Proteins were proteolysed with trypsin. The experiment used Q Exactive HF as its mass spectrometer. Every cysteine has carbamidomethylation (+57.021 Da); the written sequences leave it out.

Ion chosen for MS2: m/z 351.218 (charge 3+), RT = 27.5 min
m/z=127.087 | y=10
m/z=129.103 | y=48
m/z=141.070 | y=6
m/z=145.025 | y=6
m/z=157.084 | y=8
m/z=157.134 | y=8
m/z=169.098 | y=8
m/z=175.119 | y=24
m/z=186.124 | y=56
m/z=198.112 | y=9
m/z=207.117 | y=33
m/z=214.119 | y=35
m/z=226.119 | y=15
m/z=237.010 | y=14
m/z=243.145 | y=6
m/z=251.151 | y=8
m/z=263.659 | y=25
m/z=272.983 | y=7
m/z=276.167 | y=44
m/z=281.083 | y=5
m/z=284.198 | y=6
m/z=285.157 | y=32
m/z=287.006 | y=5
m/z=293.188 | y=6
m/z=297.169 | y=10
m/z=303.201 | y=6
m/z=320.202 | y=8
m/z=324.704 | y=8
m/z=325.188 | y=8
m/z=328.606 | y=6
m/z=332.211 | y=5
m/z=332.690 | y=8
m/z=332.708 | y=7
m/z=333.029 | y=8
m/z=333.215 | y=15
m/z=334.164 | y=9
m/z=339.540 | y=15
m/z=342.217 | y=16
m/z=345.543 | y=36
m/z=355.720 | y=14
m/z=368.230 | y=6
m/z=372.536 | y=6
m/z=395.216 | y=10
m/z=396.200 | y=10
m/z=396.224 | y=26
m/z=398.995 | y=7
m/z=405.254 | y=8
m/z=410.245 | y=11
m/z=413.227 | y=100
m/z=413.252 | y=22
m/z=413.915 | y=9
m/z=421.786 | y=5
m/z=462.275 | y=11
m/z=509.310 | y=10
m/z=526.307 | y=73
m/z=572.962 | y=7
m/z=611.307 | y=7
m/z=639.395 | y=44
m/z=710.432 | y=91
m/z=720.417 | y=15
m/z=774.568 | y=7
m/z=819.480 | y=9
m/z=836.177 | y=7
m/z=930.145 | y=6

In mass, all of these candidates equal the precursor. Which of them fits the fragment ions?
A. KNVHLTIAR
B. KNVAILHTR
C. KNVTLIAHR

B, namely KNVAILHTR. Totals of matched b and y ions: 7 for A, 15 for B and 7 for C.

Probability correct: 99%
Ion assignments:
ion	m/z
y1	175.119
int NV-CO	186.124
y3-H2O 2+	198.112
y3 2+	207.117
int NV	214.119
b2-NH3	226.119
b2	243.145
int LH	251.151
y4 2+	263.659
y2	276.167
int VAI	284.198
int NVA	285.157
y5 2+	320.202
b3-NH3	325.188
b3	342.217
parent-NH3 3+	345.543
y6 2+	355.720
y3-H2O	395.216
y3-NH3	396.200
b4-NH3	396.224
y7 2+	405.254
y3	413.227
b4	413.252
y8 2+	462.275
b5-NH3	509.310
y4	526.307
y5	639.395
y6	710.432